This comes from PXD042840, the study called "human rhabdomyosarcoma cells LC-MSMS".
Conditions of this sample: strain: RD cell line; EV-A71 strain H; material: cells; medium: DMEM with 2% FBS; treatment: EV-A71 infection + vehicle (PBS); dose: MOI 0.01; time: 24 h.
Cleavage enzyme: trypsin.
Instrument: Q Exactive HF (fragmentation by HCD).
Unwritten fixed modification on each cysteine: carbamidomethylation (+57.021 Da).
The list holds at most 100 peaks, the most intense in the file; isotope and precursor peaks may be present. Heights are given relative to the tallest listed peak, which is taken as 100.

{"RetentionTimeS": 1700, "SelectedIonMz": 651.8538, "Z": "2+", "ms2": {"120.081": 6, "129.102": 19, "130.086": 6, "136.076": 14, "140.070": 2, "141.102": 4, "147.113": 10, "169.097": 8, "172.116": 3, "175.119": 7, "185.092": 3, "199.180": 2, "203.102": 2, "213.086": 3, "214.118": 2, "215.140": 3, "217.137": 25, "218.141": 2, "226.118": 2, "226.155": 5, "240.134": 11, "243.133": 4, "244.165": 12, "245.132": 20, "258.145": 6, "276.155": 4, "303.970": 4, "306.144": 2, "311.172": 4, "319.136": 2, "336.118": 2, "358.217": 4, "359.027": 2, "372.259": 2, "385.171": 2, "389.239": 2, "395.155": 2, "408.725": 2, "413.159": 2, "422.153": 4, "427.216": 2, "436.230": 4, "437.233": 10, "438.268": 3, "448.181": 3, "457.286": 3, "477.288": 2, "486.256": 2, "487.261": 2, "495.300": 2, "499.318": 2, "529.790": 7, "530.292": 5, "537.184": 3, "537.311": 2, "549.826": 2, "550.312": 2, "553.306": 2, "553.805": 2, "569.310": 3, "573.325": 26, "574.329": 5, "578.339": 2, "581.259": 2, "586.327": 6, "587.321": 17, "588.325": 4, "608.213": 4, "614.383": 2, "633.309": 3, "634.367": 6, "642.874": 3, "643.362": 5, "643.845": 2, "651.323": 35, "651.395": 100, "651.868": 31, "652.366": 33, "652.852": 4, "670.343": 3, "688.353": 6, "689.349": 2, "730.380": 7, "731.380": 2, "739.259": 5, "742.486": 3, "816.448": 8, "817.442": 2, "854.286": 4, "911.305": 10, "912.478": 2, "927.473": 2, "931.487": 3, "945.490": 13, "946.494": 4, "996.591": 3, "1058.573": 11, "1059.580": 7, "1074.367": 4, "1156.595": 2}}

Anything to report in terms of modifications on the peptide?
None to report.

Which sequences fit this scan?
MLIEKDPSLEK
Confidence: 0.99

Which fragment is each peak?
573.33 (y5), 217.14 (a2), 245.13 (b2), 129.10 (y1-H2O), 945.49 (y8), 1058.57 (y9), 147.11 (y1), 816.45 (y7), 529.79 (y9^2), 730.38 (b6), 1059.58 (y9+i), 258.15 (y2-H2O), 130.09 (y1-NH3), 688.35 (y6), 586.33 (y10^2), 574.33 (y5+i), 530.29 (y9^2+i), 276.16 (y2), 946.49 (y8+i), 358.22 (b3), 670.34 (y6-H2O), 487.26 (b4), 486.26 (IEKD internal), 389.24 (y3), 218.14 (a2+i), 427.22 (PSLE internal), 731.38 (b6+i), 408.73 (y7^2), 927.47 (y8-H2O), 1156.60 (b10)